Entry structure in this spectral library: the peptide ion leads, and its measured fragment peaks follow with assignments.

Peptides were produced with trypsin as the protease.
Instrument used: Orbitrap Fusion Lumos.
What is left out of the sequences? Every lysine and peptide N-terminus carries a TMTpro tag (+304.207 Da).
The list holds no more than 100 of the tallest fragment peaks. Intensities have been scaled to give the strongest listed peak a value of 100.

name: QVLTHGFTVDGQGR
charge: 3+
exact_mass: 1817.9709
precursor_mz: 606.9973
#m/z	intensity (%)	annotation
110.071	66	imm(H)
221.084	4
223.155	5
225.043	8
226.814	8
226.831	7
230.170	16
232.176	5
239.095	9
295.185	5
299.061	4
305.214	11	intact tag
351.726	3
373.739	4
386.238	14
388.287	6
389.236	3
391.248	3
393.256	9
395.242	5
417.220	39	y4
419.258	10
433.272	22	b1
436.255	18
451.320	18
470.780	18	b6 2+
480.774	8
485.293	15
499.290	19
504.346	7	a2
508.342	12
532.248	22	y5
532.341	34	b2
537.257	7	y10 2+
548.373	100
550.334	7
589.362	24
595.373	22
613.346	9
631.314	8	y6
645.427	18	b3
664.363	49
665.368	68
702.445	19
709.397	7
710.400	56
728.462	10	b4-H2O
732.363	13	y7
746.473	23	b4
771.469	8
777.488	7
789.478	23
823.484	25
829.962	6
830.459	9
831.963	9
832.532	6
842.505	16
859.511	6
860.515	49
879.432	11	y8
908.529	5
918.440	2	y9-H2O
919.430	1	y9-NH3
936.452	35	y9
960.539	5
969.583	2
980.576	2
983.574	4
997.576	6
1051.609	20
1053.597	22
1055.613	19
1057.617	55
1073.512	7	y10
1118.609	3
1174.558	7	y11
1287.647	3	y12
1288.680	2
1386.705	1	y13
1497.774	3
1499.791	2
1505.800	4
1509.808	3
Certainty: 99%

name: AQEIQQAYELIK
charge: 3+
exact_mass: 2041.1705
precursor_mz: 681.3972
#m/z	intensity (%)	annotation
136.075	17	imm(Y)
200.102	5	int(QA)
207.112	4
226.118	4
226.822	14
230.170	6
239.113	4
240.098	5
242.150	5	int(IQ)
257.124	12	int(QQ)
293.113	15	int(YE)
305.214	5	intact tag
311.135	4
317.180	11
328.162	4	int(QQA)
350.718	4
359.724	6
364.149	4	int(AYE)
373.722	25
376.251	10	b1
388.288	4
406.196	4	int(YEL)
409.211	6
418.298	5
419.257	3
437.751	17
446.264	4
450.317	5
451.320	100	y1
501.780	33
504.309	17	b2
519.343	4
522.356	7
537.299	52
559.317	6
564.404	57	y2
605.336	12
623.402	7
632.351	5
633.352	83	b3
666.356	8
677.487	29	y3
688.371	7
706.379	9
718.439	7	a4
734.436	16
745.434	5
746.436	70	b4
788.518	4	y4-H2O
794.414	11
806.531	17	y4
809.465	6
835.427	20
865.451	14
874.494	38	b5
879.414	5
897.429	5
903.416	1
948.517	2
959.550	2
969.592	15	y5
974.562	2	a6
978.534	5
985.542	1
992.501	1
1002.554	13	b6
1010.513	3
1040.635	4	y6
1063.539	11
1073.588	15	b7
1093.564	7
1151.666	1	y7-NH3
1155.856	1
1168.690	1	y7
1206.649	2
1236.656	1	b8
1365.699	3	b9
Certainty: 99%